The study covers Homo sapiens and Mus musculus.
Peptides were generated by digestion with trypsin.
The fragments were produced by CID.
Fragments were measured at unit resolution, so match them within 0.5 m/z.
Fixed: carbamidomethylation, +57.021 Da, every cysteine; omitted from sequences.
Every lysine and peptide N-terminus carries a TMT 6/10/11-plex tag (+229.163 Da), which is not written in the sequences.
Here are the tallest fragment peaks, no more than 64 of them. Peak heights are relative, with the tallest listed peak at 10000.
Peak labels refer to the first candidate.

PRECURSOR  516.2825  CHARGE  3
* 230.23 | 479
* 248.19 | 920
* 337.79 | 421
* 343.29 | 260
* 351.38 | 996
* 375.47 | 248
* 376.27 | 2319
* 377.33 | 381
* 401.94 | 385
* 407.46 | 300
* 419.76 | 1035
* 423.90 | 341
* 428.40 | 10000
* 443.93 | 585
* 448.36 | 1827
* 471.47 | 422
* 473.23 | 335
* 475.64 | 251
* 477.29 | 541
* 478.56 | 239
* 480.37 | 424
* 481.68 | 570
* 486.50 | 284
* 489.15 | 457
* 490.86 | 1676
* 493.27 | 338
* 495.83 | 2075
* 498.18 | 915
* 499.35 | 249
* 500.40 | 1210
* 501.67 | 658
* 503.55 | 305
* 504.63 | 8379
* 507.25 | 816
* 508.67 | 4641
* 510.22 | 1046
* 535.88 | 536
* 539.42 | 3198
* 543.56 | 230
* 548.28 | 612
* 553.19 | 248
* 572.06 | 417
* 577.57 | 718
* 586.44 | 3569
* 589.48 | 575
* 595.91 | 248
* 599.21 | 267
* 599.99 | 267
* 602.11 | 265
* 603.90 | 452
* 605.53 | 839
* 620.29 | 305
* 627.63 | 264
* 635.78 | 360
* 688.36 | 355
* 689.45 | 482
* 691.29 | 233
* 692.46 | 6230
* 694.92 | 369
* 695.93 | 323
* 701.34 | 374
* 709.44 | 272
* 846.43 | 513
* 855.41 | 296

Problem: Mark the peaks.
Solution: 351.38 is y(4)^2+, 376.27 is y(1), 377.33 is y(1) 13C, 428.40 is y(6)^2+, 504.63 is b(2), 586.44 is b(9)^2+, 692.46 is b(4), 846.43 is b(6)

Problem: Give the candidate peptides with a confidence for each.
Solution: {"NCSTPGPDIK": "almost certain"}

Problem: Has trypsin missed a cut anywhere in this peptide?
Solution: There are none.

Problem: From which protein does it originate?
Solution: Poly(ADP-ribose) glycohydrolase (PARG, Q86W56, Homo sapiens), residues 942 to 951 (not unique: other genes encoding it, 1).

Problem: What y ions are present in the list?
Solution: y1, y4 and y6.

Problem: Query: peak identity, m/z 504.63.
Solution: At m/z 504.63: b(2), corresponding to the first 2 residues (NC), charge 1+.